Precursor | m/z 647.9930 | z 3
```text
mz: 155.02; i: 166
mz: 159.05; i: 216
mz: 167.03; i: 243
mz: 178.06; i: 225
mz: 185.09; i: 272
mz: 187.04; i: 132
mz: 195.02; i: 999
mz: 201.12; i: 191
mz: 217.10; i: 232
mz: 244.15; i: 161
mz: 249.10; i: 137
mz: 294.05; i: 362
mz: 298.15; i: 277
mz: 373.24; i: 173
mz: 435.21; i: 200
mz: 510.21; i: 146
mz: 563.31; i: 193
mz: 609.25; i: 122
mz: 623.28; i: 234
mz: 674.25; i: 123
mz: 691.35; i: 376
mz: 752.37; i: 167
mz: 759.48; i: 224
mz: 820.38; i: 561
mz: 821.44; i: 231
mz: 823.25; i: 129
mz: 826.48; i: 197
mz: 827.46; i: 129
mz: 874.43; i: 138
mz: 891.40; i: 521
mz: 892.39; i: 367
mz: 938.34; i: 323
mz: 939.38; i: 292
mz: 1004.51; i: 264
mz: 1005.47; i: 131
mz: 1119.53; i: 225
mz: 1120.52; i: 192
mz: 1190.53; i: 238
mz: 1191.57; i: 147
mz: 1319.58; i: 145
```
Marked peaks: 185.09 -> y1; 298.15 -> y2; 435.21 -> y3; 563.31 -> y4; 691.35 -> y5; 820.38 -> y6; 891.40 -> y7; 1004.51 -> y8; 1119.53 -> y9; 1190.53 -> y10; 1319.58 -> y11; 195.02 -> b2; 294.05 -> b3; 510.21 -> b5; 623.28 -> b6; 752.37 -> b7; 938.34 -> b9; 674.25 -> y5-NH3; 167.03 -> a2 or y1-H2O; 823.25 -> b8 or b15++; 874.43 -> y15++ or y7-NH3; 821.44 -> y6 M+1; 892.39 -> y7 M+1; 1005.47 -> y8 M+1; 1120.52 -> y9 M+1; 1191.57 -> y10 M+1
Candidates:
1. GHVSELEADLAEQQHLR(+10.01) [high]
Modified residues: a heavy SILAC label on R17
Chemical formula: C75[13C]6H130N22[15N]4O29
Calculated mass: 1940.9580 Da
Protein: Huntingtin-interacting protein 1 (HIP1, O00291)
Location: 407-423
Order not fixed by the main ion series: G1-H2, S4-E5

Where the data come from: This one is from Homo sapiens. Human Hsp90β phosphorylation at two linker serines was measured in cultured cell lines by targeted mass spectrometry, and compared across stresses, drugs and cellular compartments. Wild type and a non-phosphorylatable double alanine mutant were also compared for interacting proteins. The instrument was Orbitrap Fusion. The fragment scans are low resolution (about ±0.5 m/z).